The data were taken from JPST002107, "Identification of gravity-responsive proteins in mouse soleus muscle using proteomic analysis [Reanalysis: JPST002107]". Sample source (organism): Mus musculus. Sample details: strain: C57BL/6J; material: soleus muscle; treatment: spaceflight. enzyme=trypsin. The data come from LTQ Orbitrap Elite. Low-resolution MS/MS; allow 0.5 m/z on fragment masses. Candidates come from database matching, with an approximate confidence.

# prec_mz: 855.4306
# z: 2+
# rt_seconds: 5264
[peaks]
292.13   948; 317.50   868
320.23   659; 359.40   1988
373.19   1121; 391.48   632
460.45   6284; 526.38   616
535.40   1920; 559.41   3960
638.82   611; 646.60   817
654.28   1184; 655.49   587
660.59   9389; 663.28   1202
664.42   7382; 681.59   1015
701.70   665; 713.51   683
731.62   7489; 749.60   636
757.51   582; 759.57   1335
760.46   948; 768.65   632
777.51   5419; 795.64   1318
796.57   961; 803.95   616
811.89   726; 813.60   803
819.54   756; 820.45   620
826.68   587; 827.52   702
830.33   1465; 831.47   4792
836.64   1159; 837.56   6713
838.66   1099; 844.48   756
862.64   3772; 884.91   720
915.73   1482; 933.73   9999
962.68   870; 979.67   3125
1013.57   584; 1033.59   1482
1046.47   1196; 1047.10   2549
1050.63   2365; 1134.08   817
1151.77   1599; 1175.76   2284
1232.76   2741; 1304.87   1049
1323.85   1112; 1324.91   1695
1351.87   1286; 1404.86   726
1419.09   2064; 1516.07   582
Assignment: (cam)-FSNEEIAMATVTALR (55%) or FSNE(cam)EIAMATVTALR (5%)
The peaks do not settle the modification site.
Annotation, assuming the first:
359.40	y3+ +ALR
460.45	y4+ +T
559.41	y5+ +V
660.59	y6+ +T
731.62	y7+ +A
862.64	y8+ +M
933.73	y9+ +A
1175.76	y11+ +EI
1304.87	y12+ +E
1419.09	y13+ +N
535.40	b4+
664.42	b5+ +E
777.51	b6+ +I
979.67	b8+ +AM
1050.63	b9+ +A
1151.77	b10+ +T
1351.87	b12+ +VT
713.51	y7-H2O+
915.73	y9-H2O+
759.57	b6-H2O+
1033.59	b9-NH3+
1232.76	b11-H2O+
1404.86	b13-H2O+
749.60	a6+